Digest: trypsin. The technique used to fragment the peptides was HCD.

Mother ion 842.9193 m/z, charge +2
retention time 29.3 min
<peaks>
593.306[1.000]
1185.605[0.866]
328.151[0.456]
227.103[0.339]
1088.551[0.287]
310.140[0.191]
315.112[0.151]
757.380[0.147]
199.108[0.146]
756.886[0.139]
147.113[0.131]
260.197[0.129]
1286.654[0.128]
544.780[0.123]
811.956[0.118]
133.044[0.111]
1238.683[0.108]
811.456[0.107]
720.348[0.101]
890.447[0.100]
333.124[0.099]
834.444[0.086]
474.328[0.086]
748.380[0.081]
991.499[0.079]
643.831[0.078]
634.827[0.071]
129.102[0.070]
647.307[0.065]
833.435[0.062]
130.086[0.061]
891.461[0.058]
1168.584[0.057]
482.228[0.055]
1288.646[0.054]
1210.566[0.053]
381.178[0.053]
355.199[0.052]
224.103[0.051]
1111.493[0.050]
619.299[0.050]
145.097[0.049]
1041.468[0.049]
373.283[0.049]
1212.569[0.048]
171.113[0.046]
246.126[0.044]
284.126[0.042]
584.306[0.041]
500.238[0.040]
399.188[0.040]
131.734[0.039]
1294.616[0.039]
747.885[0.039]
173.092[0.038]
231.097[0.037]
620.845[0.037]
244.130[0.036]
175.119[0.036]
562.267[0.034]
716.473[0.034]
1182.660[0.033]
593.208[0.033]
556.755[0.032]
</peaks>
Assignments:
immonium C(cam) 133.04
a2 145.10
int(GI) 171.11
b2 173.09
y1 175.12
int(TP) 199.11
int(PE) 227.10
int(ET) 231.10
int(PET-H2O) 310.14
int(TC(+57.02)A-H2O) 315.11
int(PET) 328.15
int(TC(+57.02)A) 333.12
b4-H2O 381.18
b4 399.19
b5-H2O 482.23
b5 500.24
y10^2 544.78
y11-H2O^2 584.31
y11^2 593.31
y5 619.30
y12-H2O^2 634.83
y12^2 643.83
y6 720.35
y14^2 756.89
y7 833.44
y8 890.45
y9 991.50
y10 1088.55
y11-NH3 1168.58
y11 1185.61
y12 1286.65
Assignment: TAPETPPTGITC(+57.02)ANVR - firm, 99%
Modifications: carbamidomethylation on C12
Chemical formula: C70H117N21O25S
Explained intensity: 71%
Cleavages seen: 10 of 15
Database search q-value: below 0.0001
Neutral mass: 1683.824 Da